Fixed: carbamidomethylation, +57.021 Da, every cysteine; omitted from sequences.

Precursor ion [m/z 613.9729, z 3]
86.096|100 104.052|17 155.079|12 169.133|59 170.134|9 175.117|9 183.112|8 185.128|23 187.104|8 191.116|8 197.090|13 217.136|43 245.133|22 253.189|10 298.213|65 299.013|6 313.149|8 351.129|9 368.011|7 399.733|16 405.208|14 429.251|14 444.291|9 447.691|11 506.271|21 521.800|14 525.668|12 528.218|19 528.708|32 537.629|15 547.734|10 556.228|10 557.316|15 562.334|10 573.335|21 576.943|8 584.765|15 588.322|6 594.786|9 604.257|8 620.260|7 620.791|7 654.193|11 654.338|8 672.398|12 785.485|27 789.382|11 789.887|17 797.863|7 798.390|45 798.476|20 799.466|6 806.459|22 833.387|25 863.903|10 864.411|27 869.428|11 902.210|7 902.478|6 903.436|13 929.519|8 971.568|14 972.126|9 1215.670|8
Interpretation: LMANSAGSVADLVEVGIR plus a potassium ion in place of a proton (+37.956 Da), site not determined
Match probability: 0.40
Neutral mass: 1838.897 Da
Peak identities: 86.096 -> imm L/I | 798.390 -> y_16^2 | 217.136 -> a_2 | 785.485 -> y_7 | 245.133 -> b_2 | 573.335 -> y_5 | 789.887 -> y_16-NH3^2 | 104.052 -> imm M | 672.398 -> y_6 | 789.382 -> y_16-H2O^2 | 863.903 -> y_17^2 | 444.291 -> y_4 | 175.117 -> y_1

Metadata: Proteins were digested with trypsin. Which fragmentation method? CID.